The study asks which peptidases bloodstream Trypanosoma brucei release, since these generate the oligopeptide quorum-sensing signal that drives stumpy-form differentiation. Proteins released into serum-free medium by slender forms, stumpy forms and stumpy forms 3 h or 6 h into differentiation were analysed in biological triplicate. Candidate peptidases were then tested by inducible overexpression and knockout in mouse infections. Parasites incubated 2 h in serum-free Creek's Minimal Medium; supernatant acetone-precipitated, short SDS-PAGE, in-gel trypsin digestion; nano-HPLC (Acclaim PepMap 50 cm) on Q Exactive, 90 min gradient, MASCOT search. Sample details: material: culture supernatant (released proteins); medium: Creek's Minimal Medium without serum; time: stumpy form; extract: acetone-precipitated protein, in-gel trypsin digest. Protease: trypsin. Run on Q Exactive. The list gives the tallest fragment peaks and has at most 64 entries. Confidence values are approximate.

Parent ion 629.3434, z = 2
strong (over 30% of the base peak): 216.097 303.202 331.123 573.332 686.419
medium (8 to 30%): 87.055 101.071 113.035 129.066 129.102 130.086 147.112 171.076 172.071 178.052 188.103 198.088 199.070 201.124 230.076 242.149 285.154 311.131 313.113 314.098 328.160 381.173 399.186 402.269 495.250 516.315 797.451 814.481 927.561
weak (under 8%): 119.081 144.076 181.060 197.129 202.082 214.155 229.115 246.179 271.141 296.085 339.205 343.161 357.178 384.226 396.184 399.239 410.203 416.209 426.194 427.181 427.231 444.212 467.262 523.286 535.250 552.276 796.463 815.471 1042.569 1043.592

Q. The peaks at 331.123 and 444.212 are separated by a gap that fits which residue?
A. The observed gap, 113.089, agrees with the residue mass of leucine or isoleucine (L/I), 113.084.

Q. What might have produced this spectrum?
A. TNDLQLGNVGVK 0.99

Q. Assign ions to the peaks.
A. imm. N = 87.055 | imm. Q = 101.071 | y1-H2O+ = 129.102 | y1-NH3+ = 130.086 | internal-GN-CO = 144.076 | y1+ = 147.112 | internal-GN = 172.071 | a2+ = 188.103 | b2-H2O+ = 198.088 | b2-NH3+ = 199.070 | internal-ND-CO = 202.082 | internal-LQ-CO = 214.155 | b2+ = 216.097 | internal-ND = 230.076 | internal-LQ = 242.149 | y2+ = 246.179 | internal-GNV = 271.141 | internal-LGN = 285.154 | y3+ = 303.202 | b3-H2O+ = 313.113 | b3-NH3+ = 314.098 | internal-GNVG = 328.160 | b3+ = 331.123 | internal-NDL = 343.161 | internal-DLQ = 357.178 | internal-LGNV = 384.226 | y4+ = 402.269 | b4-H2O+ = 426.194 | b4-NH3+ = 427.181 | b4+ = 444.212 | y5+ = 516.315 | y6+ = 573.332 | y7+ = 686.419 | y8-NH3+ = 797.451 | y8+ = 814.481 | y9+ = 927.561 | y10+ = 1042.569

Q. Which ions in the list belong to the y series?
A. y1, y2, y3, y4, y5, y6, y7, y8, y9 and y10.

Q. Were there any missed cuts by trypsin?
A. No, none.

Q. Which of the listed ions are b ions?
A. b2, b3 and b4.

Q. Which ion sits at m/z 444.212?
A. The signal at m/z 444.212 corresponds to b4+, namely the first 4 residues (TNDL), charge 1+.